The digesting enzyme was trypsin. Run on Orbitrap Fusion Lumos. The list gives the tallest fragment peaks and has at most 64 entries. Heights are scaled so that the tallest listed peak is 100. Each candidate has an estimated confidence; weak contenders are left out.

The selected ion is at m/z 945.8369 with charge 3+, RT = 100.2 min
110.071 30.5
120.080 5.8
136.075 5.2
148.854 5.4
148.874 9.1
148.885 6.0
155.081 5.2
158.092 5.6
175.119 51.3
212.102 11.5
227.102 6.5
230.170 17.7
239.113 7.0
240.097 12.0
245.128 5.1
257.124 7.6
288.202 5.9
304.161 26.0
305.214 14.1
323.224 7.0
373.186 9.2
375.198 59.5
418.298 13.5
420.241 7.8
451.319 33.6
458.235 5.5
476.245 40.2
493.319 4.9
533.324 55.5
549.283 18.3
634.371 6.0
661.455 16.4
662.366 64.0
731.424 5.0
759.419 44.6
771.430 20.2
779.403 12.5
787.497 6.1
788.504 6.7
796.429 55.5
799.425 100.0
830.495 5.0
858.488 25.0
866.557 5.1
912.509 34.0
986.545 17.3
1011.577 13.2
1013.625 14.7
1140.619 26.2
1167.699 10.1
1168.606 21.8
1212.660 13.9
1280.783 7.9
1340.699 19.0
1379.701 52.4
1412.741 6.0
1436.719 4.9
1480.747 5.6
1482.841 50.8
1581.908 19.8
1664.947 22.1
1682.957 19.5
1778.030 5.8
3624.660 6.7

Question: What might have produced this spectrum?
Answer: [TMTpro]-LDPEVQQQLTPNPFQPGPEQLR, probability 98%

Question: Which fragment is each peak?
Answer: 533.32 b(2)+, 796.43 y(7)+, 1379.70 y(12)+, 175.12 y(1)+, 759.42 b(4)+, 858.49 b(5)+, 1168.61 y(10)+, 986.55 b(6)+, 305.21 whole tag, 418.30 b(1)+, 779.40 y(7)-NH3+, 373.19 internal-PFQ, 288.20 y(2)+, 120.08 F immonium, 1480.75 y(13)+, 158.09 y(1)-NH3+, 830.50 a(5)+, 731.42 a(4)+

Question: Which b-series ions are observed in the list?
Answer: b1, b2, b4, b5 and b6.

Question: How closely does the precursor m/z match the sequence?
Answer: Theory gives m/z 945.8369; the error is then 0.0 ppm.

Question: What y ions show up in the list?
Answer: y1, y2, y7, y10, y12 and y13.

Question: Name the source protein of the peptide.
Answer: Cell growth regulator with EF hand domain protein 1 (Cgref1, Q8R1U2), residues 30 to 51.